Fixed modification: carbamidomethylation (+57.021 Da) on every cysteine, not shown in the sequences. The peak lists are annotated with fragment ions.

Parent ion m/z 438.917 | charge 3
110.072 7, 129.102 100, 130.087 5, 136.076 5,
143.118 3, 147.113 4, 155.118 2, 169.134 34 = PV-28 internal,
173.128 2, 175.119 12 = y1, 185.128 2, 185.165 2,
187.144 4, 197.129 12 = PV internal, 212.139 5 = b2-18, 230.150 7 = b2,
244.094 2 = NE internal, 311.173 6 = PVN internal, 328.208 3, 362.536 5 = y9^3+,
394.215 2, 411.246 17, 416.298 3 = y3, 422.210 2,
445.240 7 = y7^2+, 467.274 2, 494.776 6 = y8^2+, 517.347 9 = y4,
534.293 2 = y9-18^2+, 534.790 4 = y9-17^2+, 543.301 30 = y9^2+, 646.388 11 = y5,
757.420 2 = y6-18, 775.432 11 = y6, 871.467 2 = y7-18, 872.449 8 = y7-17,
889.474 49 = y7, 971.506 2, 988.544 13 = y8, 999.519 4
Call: TKPVNEETLKR
Confidence: 98%
Lower-ranked matches: none close
PTMs: none
Chemical formula: C56H99N17O19
Calculated monoisotopic mass: 1313.7303 Da
Intensity explained: 59%
Bond coverage: 8 of 10
Source protein: Tryptophan--tRNA ligase, cytoplasmic (WRS1, Q12109)

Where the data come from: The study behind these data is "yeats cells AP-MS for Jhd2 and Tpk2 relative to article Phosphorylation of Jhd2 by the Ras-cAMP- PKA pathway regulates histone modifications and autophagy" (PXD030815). The origin of the sample is Saccharomyces cerevisiae. Experimental condition: material: affinity-purified protein complexes from cell lysate; medium: YPD rich medium; time: grown to OD600 1.0; extract: anti-FLAG or IgG bead affinity purification, on-bead trypsin digest. Protease used: trypsin. Setup: Q Exactive HF, HCD.